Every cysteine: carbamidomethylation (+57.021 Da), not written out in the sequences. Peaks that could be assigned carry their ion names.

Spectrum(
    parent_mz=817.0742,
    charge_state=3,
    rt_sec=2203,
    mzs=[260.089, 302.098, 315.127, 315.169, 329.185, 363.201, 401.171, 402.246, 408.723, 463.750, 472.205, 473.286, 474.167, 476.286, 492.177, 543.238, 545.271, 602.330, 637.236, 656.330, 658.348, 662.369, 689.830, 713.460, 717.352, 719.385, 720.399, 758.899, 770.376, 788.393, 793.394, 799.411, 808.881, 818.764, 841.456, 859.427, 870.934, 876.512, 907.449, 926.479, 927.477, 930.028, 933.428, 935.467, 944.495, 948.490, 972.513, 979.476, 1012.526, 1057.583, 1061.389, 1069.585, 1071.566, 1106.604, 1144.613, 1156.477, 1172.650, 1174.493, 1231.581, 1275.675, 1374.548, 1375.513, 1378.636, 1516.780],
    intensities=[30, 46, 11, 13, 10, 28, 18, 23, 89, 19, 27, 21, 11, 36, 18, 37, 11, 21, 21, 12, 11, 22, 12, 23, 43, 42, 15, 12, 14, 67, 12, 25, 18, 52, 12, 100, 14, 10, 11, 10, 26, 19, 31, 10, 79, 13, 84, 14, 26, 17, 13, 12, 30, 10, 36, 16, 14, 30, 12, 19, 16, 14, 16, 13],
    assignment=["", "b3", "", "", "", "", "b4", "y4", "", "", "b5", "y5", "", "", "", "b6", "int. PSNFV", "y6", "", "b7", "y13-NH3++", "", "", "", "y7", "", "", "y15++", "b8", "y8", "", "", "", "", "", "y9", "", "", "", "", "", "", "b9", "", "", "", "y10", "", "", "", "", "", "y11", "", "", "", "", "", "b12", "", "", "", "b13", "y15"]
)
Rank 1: DGEVAAINYPSNFVLAADEAGLGR (secure)
Molecular formula: C107H165N29O37 | Cleavages seen: 16 of 23 | Protein match: [acyl-carrier-protein] S-malonyltransferase (fabD, Q1D5F1) | Residues: 166-189 | Stretches of unproven order: D1-E3, P10-N12, G21-R24
Another precursor seems to contribute: GSDMTYGEYGLMSLQPGWITSR (3+), giving 260.09 (b3), 363.20 (y3), 476.29 (y4), 492.18 (b5), 662.37 (y5), 719.39 (y6), 944.50 (y8), 1057.58 (y9), 1061.39 (b10), 1144.61 (y10)

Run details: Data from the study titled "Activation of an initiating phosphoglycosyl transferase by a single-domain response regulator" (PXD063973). Organism(s): Myxococcus xanthus DK 1622. Sample details: strain: DK1622 background; material: cells. Proteolysis: trypsin. The mass spectrometer used was Orbitrap Exploris 480, with HCD as the fragmentation method.